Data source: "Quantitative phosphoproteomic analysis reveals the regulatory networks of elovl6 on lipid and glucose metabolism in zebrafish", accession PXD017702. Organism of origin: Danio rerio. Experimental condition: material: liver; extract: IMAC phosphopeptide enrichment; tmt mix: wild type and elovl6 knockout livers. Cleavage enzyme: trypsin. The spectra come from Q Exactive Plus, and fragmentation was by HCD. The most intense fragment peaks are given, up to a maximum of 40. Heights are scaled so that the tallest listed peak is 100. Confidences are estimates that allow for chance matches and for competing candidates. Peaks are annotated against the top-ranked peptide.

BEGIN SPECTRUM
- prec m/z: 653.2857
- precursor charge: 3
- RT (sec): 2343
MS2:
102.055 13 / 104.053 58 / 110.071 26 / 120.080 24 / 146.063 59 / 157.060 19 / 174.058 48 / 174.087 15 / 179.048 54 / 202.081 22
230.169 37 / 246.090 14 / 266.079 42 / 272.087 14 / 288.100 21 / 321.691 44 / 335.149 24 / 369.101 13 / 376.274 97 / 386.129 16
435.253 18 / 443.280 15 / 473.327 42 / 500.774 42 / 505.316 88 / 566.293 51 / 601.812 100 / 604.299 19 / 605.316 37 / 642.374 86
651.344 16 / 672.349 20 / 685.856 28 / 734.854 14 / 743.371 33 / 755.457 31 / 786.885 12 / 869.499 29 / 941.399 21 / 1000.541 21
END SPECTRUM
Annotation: E immonium at 102.055; M immonium at 104.053; H immonium at 110.071; a1 at 146.063; b1 at 174.058; internal NS-CO at 174.087; internal NS at 202.081; intact tag at 230.169; internal MN at 246.090; b2 at 288.100; y3++ at 321.691; y1 at 376.274; y5++ at 435.253; y6++ at 500.774; y2 at 505.316; y7++ at 566.293; y8++ at 601.812; y3 at 642.374; y9++ at 651.344; y10-H3PO4++ at 685.856; y11-H3PO4++ at 743.371; y4 at 755.457; y12-H3PO4++ at 786.885; y5 at 869.499; y6 at 1000.541
Candidate peptides:
1) (ac)-MNSDS(ph)VAMMNLHEK(tmt) | firm, 98%
Mods: acetylation on the N-terminus, phosphorylation on S5 and a TMT 6/10/11-plex tag on K14 | Elemental formula: C74[13C]4H130N20[15N]O29PS3 | Precursor mass error: +0.3 ppm | Share of listed intensity explained: 73% | Bonds covered: 11 of 13 | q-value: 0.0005 | Source protein: Metalloreductase STEAP4 (steap4, F1Q9R5) | Organism: Danio rerio | Residues the ladder does not order: S3-S5